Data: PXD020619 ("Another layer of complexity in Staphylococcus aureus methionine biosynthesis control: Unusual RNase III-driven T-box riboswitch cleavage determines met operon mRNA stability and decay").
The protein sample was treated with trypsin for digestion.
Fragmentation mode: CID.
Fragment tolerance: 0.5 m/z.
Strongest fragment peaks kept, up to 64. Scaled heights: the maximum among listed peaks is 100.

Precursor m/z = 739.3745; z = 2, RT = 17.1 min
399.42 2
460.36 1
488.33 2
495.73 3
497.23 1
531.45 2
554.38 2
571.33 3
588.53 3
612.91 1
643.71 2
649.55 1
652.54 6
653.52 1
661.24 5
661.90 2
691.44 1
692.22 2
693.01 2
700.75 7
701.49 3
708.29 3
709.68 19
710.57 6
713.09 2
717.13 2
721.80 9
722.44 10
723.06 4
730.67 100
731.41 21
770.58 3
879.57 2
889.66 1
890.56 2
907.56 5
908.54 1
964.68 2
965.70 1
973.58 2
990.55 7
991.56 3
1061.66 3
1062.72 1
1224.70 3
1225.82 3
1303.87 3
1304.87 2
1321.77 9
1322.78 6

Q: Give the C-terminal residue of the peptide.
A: It is arginine (R).

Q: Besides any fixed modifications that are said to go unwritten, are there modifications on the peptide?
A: Modifications to report: none.

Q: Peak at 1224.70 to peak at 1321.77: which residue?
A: The peaks are 97.07 apart, matching proline (P) with residue mass 97.05.

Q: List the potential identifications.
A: RPYAPGQHGPNQR, 0.99

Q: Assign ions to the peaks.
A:
571.33  y5
990.55  y9
1224.70  y11
1321.77  y12
488.33  b4
770.58  b7
907.56  b8
730.67  prec-H2O(2+)
908.54  b8 iso1
991.56  y9 iso1
1322.78  y12 iso1

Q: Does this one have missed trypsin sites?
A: No, none.

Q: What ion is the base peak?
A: The ion at m/z 730.67 is prec-H2O(2+), corresponding to the whole peptide after loss of water.